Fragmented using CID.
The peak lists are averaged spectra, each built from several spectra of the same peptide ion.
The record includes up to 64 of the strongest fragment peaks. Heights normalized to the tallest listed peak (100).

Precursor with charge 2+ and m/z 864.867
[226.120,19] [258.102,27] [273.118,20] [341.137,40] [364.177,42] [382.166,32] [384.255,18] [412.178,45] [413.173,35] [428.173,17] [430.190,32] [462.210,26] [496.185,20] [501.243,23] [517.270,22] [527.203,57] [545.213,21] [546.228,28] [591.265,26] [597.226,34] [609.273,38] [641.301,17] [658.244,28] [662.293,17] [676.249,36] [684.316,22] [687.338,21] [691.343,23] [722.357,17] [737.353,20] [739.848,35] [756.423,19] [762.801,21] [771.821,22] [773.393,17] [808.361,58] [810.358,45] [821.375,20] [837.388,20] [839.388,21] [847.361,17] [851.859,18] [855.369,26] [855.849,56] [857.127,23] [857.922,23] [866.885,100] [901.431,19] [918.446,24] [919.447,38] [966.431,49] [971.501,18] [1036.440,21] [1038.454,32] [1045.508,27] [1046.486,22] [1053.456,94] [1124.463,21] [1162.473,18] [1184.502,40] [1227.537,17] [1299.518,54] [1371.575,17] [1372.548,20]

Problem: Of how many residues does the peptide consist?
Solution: Its length is 16 residues.

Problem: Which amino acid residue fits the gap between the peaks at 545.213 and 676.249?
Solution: Observed 131.036, residue mass 131.040, matched to methionine (M).

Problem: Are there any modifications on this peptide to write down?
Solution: No reportable modification.

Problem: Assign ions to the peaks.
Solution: y4 at 462.210; y5 +F at 609.273; y6 +L at 722.357; y7 +D at 837.388; y8 +E at 966.431; y9 +S at 1053.456; y10 +M at 1184.502; y11 +D at 1299.518; y14^2 +ATA at 771.821; b3 +ADA at 258.102; b5 +TA at 430.190; b6 +D at 545.213; b7 +M at 676.249; y5-H2O at 591.265; y9-NH3 at 1036.440; y14-H2O^2 at 762.801; b4-H2O at 341.137; b5-H2O at 412.178; b6-H2O at 527.203; b7-H2O at 658.244; precursor-H2O^2 at 855.849

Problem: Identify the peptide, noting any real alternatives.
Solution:
1. ADATADMSEDLFEGEK - confident

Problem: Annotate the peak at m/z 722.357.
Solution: That peak, m/z 722.357, is y6: the last 6 residues (LFEGEK), charge 1+.

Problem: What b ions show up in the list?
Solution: b3, b5, b6 and b7.